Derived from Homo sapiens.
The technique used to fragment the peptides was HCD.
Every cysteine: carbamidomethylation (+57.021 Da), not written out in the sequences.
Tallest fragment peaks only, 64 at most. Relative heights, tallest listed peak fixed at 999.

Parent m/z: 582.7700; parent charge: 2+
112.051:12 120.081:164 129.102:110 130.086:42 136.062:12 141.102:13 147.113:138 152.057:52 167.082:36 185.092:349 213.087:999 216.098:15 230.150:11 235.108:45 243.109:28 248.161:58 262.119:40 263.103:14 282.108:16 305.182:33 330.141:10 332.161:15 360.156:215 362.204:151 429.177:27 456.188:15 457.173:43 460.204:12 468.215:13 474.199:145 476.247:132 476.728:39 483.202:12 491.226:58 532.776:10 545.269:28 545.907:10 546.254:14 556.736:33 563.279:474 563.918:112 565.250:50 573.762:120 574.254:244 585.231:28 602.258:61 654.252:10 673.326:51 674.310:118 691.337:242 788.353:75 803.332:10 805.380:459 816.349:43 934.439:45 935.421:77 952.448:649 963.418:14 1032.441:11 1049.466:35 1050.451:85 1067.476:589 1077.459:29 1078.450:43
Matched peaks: 147.11 y(1) +K; 248.16 y(2) +T; 305.18 y(3) +G; 362.20 y(4) +G; 476.25 y(5) +N; 563.28 y(6) +S; 691.34 y(7) +Q; 805.38 y(8) +N; 952.45 y(9) +F; 476.73 y(9)(2+); 1067.48 y(10) +D; 213.09 b(2) +PD; 360.16 b(3) +F; 474.20 b(4) +N; 602.26 b(5) +Q; 803.33 b(7) +SN; 129.10 y(1)-18; 130.09 y(1)-17; 230.15 y(2)-18; 545.27 y(6)-18; 546.25 y(6)-17; 673.33 y(7)-18; 674.31 y(7)-17; 788.35 y(8)-17; 934.44 y(9)-18; 935.42 y(9)-17; 468.22 y(9)-17(2+); 1049.47 y(10)-18; 1050.45 y(10)-17; 456.19 b(4)-18; 457.17 b(4)-17; 585.23 b(5)-17; 185.09 a(2); 332.16 a(3); 573.76 parent-18(2+); 574.25 parent-17(2+); 216.10 int QS; 235.11 int DF-28; 243.11 int NQ; 262.12 int FN; 263.10 int DF; 330.14 int NQS; 120.08 imm F
Peptide candidates:
1) PDFNQSNGGTK, almost certain
Elemental formula: C48H73N15O19 | Theoretical neutral mass: 1163.5207 Da | Precursor error: +4.1 ppm | Backbone bonds with an ion: 10 of 10 | Protein: Ubiquitin carboxyl-terminal hydrolase 48 (USP48, Q86UV5) | Protein positions: 905-915 | Observed mass: 1163.525 Da | Order not fixed by the main ion series: none